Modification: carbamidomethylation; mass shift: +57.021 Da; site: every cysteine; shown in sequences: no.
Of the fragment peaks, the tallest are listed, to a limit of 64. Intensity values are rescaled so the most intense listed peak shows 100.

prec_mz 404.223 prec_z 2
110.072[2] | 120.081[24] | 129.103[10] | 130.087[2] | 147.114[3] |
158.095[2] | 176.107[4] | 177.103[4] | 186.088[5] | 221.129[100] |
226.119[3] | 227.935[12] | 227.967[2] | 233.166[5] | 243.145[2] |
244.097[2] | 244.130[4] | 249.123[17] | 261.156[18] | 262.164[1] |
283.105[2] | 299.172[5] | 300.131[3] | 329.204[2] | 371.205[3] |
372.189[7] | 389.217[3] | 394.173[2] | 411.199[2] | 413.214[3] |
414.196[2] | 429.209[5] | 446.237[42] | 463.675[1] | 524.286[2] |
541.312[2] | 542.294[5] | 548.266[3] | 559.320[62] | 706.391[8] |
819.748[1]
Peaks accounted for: 147.114 y1+, 261.156 y2+, 389.217 y3+, 446.237 y4+, 559.320 y5+, 706.391 y6+, 249.123 b2+, 129.103 y1-H2O+, 130.087 y1-NH3+, 243.145 y2-H2O+, 244.130 y2-NH3+, 371.205 y3-H2O+, 372.189 y3-NH3+, 429.209 y4-NH3+, 542.294 y5-NH3+, 221.129 a2+, 186.088 internal GQ, 299.172 internal LGQ, 300.131 internal GQN, 413.214 internal LGQN, 120.081 imm F
Possible sequences:
1. TFLGQNK: 0.99
Modified residues: none
Formula: C36H58N10O11
Intensity explained: 85%
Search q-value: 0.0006

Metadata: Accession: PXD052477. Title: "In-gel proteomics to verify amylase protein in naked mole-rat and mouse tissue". Species in the dataset: Mus musculus and Heterocephalus glaber. Recorded for this sample: extract: in-gel tryptic digest. Protein digestion was performed with trypsin. Recorded with HCD fragmentation (instrument: Orbitrap Exploris 480).